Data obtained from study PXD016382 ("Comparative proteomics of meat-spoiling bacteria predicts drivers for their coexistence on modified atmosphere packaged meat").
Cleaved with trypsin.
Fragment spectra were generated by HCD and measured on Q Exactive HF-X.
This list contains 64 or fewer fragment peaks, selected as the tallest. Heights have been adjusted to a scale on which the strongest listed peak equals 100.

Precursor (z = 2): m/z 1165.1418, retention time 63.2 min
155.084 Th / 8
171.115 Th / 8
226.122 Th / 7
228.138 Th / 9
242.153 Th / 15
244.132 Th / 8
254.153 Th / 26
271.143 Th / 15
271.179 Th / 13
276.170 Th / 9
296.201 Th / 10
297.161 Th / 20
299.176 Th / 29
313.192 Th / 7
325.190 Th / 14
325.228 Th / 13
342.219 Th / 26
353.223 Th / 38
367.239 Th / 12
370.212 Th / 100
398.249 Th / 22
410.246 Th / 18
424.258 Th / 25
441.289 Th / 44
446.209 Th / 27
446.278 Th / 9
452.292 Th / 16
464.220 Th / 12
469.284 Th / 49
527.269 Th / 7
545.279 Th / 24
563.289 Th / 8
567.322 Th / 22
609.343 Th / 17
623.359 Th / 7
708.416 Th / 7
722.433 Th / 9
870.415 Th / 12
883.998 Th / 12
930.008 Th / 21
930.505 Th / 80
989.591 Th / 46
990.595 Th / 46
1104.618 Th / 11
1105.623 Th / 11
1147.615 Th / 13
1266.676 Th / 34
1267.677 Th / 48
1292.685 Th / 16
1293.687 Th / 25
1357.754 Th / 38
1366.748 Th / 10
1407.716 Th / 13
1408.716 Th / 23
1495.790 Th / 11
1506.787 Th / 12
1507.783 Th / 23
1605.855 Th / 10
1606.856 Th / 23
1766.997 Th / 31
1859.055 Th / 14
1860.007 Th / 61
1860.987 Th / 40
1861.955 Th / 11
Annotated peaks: {"y10": 1147.62, "y12": 1357.75, "y16": 1767.00, "y16++": 884.00, "b4": 464.22, "b5": 563.29, "b4-H2O": 446.21, "b5-H2O": 545.28}
Peptide: TFNTVPQALPLPVVFDNEVTK (0.60)
Precursor neutral mass: 2328.269 Da